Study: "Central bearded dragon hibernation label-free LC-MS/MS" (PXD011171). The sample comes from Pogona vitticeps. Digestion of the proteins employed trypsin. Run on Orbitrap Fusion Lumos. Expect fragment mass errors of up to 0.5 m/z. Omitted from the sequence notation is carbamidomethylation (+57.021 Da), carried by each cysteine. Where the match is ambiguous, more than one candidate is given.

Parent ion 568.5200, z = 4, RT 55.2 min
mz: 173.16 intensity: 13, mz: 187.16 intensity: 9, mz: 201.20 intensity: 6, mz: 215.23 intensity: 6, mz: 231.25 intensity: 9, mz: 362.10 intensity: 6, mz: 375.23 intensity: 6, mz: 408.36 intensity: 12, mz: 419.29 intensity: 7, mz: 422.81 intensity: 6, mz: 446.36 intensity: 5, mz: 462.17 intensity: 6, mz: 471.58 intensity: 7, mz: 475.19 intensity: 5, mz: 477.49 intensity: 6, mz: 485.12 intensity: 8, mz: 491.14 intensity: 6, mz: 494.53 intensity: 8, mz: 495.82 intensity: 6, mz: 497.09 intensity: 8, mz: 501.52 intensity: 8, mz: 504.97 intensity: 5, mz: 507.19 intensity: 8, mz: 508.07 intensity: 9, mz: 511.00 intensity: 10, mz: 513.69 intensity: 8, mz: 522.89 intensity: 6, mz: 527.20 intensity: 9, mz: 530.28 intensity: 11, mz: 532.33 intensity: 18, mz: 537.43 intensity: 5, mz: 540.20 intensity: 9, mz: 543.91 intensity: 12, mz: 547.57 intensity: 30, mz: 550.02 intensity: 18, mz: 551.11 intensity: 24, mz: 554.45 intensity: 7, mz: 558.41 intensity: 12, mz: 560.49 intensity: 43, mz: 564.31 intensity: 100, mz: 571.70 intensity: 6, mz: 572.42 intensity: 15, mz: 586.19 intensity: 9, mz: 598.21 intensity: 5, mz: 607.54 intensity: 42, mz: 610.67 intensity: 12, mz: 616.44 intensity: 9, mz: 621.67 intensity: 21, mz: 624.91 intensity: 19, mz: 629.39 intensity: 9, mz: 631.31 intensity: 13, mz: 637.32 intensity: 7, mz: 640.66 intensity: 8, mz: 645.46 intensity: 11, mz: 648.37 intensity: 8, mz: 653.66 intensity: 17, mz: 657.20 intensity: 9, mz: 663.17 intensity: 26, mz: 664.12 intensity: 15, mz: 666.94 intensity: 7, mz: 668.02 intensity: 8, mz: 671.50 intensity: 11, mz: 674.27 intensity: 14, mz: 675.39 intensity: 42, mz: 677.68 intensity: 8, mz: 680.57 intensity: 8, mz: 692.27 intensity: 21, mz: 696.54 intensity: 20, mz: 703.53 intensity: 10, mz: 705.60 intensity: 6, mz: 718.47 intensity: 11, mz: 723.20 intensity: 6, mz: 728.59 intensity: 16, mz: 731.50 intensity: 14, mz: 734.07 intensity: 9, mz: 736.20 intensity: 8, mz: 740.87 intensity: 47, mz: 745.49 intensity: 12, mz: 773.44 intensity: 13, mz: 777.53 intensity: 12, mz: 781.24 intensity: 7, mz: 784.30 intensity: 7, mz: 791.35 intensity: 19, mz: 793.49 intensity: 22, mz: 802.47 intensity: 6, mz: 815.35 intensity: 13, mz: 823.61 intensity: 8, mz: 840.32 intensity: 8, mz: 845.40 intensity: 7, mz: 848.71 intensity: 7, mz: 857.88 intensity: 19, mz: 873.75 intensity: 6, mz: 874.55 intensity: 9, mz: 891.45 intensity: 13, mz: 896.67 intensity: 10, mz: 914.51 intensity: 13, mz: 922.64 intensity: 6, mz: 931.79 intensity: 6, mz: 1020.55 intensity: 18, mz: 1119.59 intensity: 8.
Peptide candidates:
* EKGDDFVMTEVENGGMLGSKK, probability 0.99
Modifications: none
Molecular formula: C95H155N25O35S2
Error: -2.2 ppm
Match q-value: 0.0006
Source protein: Pyruvate kinase (PKM, A0ABM5EXZ5)
Protein positions: 225-245
Protein's organism: Pogona vitticeps
Measured neutral mass: 2270.051 Da
Stretches of unproven order: E1-F6, G14-M16, S19-K21
Peak labels:
m/z 362.10: y3
m/z 419.29: y4
m/z 532.33: y5
m/z 777.53: y8
m/z 891.45: y9
m/z 446.36: y9++
m/z 1020.55: y10
m/z 511.00: y10++
m/z 1119.59: y11
m/z 560.49: y11++
m/z 624.91: y12++
m/z 675.39: y13++
m/z 740.87: y14++
m/z 692.27: b6
m/z 791.35: b7
m/z 527.20: b5-H2O
m/z 674.27: b6-H2O
m/z 564.31: prec-H2O++++